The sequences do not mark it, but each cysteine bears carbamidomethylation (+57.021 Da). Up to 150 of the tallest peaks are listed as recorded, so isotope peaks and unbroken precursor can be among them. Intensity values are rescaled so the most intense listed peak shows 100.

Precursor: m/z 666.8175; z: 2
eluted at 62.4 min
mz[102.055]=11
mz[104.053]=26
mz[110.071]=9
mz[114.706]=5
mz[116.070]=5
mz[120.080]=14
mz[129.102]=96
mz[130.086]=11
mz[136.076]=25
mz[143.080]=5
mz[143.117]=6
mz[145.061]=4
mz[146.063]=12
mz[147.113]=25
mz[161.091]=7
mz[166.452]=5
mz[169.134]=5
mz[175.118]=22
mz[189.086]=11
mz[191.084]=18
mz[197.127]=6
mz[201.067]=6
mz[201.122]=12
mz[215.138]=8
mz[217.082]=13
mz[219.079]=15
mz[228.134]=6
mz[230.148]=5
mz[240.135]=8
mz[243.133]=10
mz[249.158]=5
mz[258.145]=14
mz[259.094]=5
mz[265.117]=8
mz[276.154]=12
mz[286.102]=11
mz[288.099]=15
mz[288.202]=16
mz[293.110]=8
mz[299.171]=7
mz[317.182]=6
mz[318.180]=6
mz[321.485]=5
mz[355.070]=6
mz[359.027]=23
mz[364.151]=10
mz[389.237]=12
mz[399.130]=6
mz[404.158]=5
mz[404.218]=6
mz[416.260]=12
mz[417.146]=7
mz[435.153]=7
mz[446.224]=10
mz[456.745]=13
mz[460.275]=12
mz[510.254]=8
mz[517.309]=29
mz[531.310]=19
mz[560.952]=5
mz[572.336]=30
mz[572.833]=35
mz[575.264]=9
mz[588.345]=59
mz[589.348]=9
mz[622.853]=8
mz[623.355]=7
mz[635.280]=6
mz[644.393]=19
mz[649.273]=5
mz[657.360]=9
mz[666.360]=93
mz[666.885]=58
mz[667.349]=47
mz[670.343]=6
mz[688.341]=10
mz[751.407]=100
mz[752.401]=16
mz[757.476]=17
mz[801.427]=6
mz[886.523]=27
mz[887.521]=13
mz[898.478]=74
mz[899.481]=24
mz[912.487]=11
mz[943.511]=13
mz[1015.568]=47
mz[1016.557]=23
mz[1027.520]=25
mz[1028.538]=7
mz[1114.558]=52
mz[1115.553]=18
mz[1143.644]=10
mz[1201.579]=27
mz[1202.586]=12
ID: MSSEFYATQLR
Reliability: very strong
Chemical formula: C58H89N15O19S; Calculated mass: 1331.6180 Da; Matched intensity: 40%; Cleavages seen: 10 of 10; Protein: Glutathione hydrolase 1 proenzyme (Ggt1, Q60928); Location: 344-354; Specificity: one end was not made by the enzyme
Peak assignments: 102.055 -> imm. E, 104.053 -> imm. M, 120.080 -> imm. F, 136.076 -> imm. Y, 175.118 -> y1, 189.086 -> SE-CO internal, 191.084 -> a2, 201.067 -> b2-H2O, 217.082 -> SE internal, 219.079 -> b2, 288.099 -> b3-H2O, 288.202 -> y2, 364.151 -> SEF internal, 416.260 -> y3, 417.146 -> b4-H2O, 435.153 -> b4, 517.309 -> y4, 588.345 -> y5, 589.348 -> y5 iso1, 751.407 -> y6, 898.478 -> y7, 899.481 -> y7 iso1, 1027.520 -> y8, 1114.558 -> y9, 1115.553 -> y9 iso1, 1201.579 -> y10, 1202.586 -> y10 iso1

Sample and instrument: Digested with trypsin. For these measurements the instrument was Q Exactive HF and fragmentation was done by HCD.